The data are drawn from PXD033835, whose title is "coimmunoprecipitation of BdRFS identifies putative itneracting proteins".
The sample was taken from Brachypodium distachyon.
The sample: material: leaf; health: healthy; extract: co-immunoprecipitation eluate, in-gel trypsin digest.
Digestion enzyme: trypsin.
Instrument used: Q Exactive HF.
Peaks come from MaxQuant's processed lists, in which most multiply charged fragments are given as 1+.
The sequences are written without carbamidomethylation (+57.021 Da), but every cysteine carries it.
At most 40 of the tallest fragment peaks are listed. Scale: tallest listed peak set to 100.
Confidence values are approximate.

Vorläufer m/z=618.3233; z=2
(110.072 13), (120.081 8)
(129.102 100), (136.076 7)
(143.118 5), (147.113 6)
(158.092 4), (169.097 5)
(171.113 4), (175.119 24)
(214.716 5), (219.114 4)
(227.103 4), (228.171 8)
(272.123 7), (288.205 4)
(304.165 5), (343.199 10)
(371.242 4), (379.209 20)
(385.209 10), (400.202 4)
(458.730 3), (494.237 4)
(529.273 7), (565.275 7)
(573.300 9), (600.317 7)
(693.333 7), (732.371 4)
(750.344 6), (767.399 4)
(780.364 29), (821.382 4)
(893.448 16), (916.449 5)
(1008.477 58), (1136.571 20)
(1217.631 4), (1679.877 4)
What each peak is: y1+ at 175.119 | y3+ at 379.209 | y4+ at 494.237 | y5+ at 565.275 | y6+ at 693.333 | y7+ at 780.364 | y8+ at 893.448 | y9+ at 1008.477 | y10+ at 1136.571 | b2+ at 228.171 | b3+ at 343.199 | y1-NH3+ at 158.092 | immonium F at 120.081
Peptide call: VKDLSQADFGR
Probability: 0.99
Alternatives: none
PTMs: none | Share of listed intensity explained: 47% | Bonds covered: 9 of 10 | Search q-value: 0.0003 | From protein: Adenosylhomocysteinase (LOC100825651, A0A0Q3HJQ0) | Protein's organism: Brachypodium distachyon | Order not shown by the fragments: F9-G10